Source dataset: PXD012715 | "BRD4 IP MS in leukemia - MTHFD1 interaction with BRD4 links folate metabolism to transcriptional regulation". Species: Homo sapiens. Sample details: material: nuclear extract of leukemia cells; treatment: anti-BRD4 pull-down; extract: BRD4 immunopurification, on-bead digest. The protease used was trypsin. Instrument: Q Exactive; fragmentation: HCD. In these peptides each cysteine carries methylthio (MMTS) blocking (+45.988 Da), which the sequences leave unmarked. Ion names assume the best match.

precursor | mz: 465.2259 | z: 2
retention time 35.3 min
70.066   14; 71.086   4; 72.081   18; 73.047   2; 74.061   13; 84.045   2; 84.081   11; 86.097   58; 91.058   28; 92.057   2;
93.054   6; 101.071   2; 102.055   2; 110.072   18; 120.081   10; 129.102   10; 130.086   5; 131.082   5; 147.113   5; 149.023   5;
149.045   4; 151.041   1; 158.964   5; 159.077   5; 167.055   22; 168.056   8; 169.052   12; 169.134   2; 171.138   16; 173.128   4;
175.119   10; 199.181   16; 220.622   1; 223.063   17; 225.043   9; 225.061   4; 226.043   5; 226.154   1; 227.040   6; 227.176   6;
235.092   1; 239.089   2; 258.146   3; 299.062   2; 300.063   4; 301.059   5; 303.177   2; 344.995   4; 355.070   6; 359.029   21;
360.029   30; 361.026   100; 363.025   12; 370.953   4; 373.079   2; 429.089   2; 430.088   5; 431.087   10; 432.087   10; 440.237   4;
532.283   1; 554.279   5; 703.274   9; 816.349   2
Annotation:
175.119,y1
303.177,y2
440.237,y3
554.279,y4
703.274,y5
227.176,b2
199.181,a2
84.045,Imm-Q-NH3
86.097,Imm-L/I
101.071,Imm-Q
110.072,Imm-H
Suggested sequence: ILCNHQR
Estimated probability: 0.85
Could also be: none
PTMs: only the fixed ones
Error: +0.1 ppm
Neutral mass: 928.437 Da